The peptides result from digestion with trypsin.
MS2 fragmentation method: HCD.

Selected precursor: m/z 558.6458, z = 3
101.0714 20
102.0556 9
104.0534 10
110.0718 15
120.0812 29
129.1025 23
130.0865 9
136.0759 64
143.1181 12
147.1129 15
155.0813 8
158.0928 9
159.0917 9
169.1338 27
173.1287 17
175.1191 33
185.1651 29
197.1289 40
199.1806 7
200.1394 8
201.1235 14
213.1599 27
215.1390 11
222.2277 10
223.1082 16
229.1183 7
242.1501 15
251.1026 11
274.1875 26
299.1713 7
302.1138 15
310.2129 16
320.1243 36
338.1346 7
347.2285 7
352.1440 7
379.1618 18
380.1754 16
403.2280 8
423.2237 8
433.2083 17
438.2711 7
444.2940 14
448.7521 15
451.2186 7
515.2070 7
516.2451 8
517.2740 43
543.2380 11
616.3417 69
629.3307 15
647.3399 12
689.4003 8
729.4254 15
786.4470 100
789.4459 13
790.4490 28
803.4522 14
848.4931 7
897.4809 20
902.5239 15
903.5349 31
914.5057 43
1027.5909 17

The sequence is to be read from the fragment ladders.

The precursor appears at m/z 558.6458 with charge 3+; its neutral mass is 1672.916 Da.

Series: y; read from: C-terminus; start: water plus a proton (19.018):
y1 175.1191: +156.1013 = R
y2 274.1875: +99.0684 = V
y3 403.2280: +129.0405 = E
y4 517.2740: +114.0460 = N
y5 616.3417: +99.0677 = V
y6 729.4254: +113.0837 = L/I
y7 786.4470: +57.0216 = G
y8 914.5057: +128.0587 = Q
y9 1027.5909: +113.0852 = L/I
From the final y ion to the full peptide (MH+): 646.33 = an unresolved gap

b series read N-terminus first; origin at a proton (1.007):
b2 251.1026: +250.0953 = a gap that could be S + Y
b3 338.1346: +87.0320 = S
b4 451.2186: +113.0840 = L/I
b6 647.3399: +196.1213 = a gap that could be P + V

Partial sequence: <gap 250.0953>SL<gap 196.1213>LQGLVNEVR. Mass does not tell L from I, so L stands for either.

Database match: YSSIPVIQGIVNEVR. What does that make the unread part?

- YS: calculated 250.095, observed 250.0953
- PV: calculated 196.121, observed 196.1213
Peptide mass: 1672.915 Da (calculated).

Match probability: 0.99
Interpreted peaks: y1 175.1191 | y2 274.1875 | y3 403.2280 | y4 517.2740 | y5 616.3417 | y6 729.4254 | y7 786.4470 | y8 914.5057 | y9 1027.5909 | b2 251.1026 | b3 338.1346 | b4 451.2186 | b6 647.3399 | y1-NH3 158.0928 | y8-NH3 897.4809 | y8-H2O++ 448.7521 | b3-H2O 320.1243 | b4-H2O 433.2083 | b6-H2O 629.3307 | a2 223.1082 | a4 423.2237 | int. PV-CO 169.1338 | int. SI-CO 173.1287 | int. VI-CO 185.1651 | int. PV 197.1289 | int. SI 201.1235 | int. VI 213.1599 | int. EV 229.1183 | int. IQ 242.1501 | int. IQG 299.1713 | int. IPV 310.2129 | int. PVIQ 438.2711 | imm. Q 101.0714 | imm. E 102.0556 | imm. Y 136.0759